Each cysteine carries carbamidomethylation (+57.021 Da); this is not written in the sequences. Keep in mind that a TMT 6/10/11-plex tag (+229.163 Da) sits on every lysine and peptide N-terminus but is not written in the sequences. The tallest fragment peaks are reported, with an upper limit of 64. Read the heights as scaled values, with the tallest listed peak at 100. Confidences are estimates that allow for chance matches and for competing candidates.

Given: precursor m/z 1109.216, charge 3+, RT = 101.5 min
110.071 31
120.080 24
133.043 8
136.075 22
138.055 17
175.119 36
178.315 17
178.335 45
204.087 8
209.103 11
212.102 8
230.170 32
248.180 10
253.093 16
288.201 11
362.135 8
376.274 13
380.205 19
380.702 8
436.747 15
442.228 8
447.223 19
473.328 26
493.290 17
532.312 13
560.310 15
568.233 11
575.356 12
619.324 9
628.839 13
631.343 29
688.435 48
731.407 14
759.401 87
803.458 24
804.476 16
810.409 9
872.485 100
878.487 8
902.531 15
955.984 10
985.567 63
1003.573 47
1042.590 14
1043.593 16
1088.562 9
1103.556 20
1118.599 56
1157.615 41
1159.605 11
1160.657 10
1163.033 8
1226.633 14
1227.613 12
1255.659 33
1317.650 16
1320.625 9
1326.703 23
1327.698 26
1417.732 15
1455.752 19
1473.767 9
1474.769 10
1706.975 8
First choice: GCLAGALLGDCVGSFYEAHDTVDLTSVLR (0.99)
Intensity explained: 71% | Bonds covered: 20 of 28 | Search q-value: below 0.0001 | From protein: ADP-ribosylhydrolase ARH3 (ADPRS, Q9NX46) | Location: 25-53 | Taxon: Homo sapiens | Residues the ladder does not order: G1-C2, G5-A6, V12-Y16, T25-V27
What each peak is: y1+ = 175.119, y2+ = 288.201, y5+ = 575.356, y6+ = 688.435, y7+ = 803.458, y8+ = 902.531, y9+ = 1003.573, y10+ = 1118.599, y11+ = 1255.659, y12+ = 1326.703, y13+ = 1455.752, b2+ = 447.223, b3+ = 560.310, b4+ = 631.343, b6+ = 759.401, b7+ = 872.485, b8+ = 985.567, b9+ = 1042.590, b10+ = 1157.615, b11+ = 1317.650, y9-H2O++ = 493.290, y11-H2O++ = 619.324, a3+ = 532.312, a6+ = 731.407, prec-NH3+++ = 1103.556, int(AH) = 209.103, int(HD) = 253.093, H immonium = 110.071, F immonium = 120.080, C(cam) immonium = 133.043, Y immonium = 136.075, intact tag = 230.170, b9+ isotope = 1043.593, y12+ isotope = 1327.698

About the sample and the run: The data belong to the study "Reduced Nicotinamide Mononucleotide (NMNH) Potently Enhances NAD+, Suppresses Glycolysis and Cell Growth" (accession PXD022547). Organism of origin: Homo sapiens. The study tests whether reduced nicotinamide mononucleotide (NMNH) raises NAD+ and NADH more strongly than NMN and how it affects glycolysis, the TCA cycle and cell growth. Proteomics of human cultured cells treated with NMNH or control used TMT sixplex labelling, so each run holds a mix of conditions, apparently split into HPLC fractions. Experimental condition: material: cultured cells. Proteins were proteolysed with trypsin. Instrument: Orbitrap Fusion Lumos (fragmentation by HCD).